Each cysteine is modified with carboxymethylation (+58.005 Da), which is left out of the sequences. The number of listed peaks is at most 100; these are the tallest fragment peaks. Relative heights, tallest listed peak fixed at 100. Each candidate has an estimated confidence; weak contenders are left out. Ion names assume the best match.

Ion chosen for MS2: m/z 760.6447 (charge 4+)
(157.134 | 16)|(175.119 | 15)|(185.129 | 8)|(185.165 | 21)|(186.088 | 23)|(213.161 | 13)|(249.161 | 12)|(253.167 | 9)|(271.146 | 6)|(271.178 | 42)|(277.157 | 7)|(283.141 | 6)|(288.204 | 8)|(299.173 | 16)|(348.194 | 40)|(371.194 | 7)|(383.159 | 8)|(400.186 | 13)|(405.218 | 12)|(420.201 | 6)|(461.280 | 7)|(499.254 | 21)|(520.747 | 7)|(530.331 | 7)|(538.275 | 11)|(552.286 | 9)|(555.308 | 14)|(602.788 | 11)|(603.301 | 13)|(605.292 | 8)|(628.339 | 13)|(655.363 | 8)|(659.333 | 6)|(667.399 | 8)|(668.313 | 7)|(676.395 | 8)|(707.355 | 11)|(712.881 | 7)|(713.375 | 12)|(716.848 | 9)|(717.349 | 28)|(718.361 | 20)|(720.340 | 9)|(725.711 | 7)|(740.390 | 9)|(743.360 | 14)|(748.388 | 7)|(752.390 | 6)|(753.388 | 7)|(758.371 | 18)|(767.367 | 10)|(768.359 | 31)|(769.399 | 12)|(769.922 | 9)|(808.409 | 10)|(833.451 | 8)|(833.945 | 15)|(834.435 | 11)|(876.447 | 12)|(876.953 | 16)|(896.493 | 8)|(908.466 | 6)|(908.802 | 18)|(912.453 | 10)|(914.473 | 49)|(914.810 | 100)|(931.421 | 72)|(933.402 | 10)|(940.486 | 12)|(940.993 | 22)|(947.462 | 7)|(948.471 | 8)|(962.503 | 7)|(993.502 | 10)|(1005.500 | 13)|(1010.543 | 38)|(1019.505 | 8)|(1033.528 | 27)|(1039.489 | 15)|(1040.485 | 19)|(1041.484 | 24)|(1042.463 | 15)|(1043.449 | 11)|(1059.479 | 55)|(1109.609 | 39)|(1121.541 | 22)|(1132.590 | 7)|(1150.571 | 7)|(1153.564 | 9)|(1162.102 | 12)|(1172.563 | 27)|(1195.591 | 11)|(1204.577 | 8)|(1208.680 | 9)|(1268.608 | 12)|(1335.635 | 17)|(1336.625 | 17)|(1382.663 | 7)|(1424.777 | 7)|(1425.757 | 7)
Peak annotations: y1 175.119 | y2 288.204 | y4 530.331 | y5 667.399 | y7 896.493 | y8 1010.543 | y9 1109.609 | y9++ 555.308 | y10 1208.680 | y11++ 655.363 | y12++ 712.881 | y14++ 833.945 | y24+++ 914.473 | b3 186.088 | b4 299.173 | b8 718.361 | b16++ 808.409 | y2-NH3 271.178 | y8-NH3 993.502 | b9-NH3 758.371 | b15-NH3++ 743.360 | int. PGQ 283.141 | int. QEL 371.194 | int. PGQH 420.201 | int. QQEL 499.254 | y24+++ isotope 914.810
Best hit: GAGIPGQHGQITQQELDTVVNTQHEILR (confidence 0.99)
Mods: none
Calculated monoisotopic mass: 3038.5534 Da
Bond coverage: 14 of 27
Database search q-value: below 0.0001
Source protein: Lectin, mannose binding 1 (LMAN1, F1SMS8)
Location: 382-409
Precursor neutral mass: 3038.550 Da

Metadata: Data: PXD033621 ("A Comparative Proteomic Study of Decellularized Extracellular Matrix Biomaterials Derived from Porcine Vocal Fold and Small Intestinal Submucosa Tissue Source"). The specimen is from Sus scrofa. The sample: material: vocal fold; treatment: decellularized. The peptides result from digestion with trypsin. The data come from Orbitrap Fusion.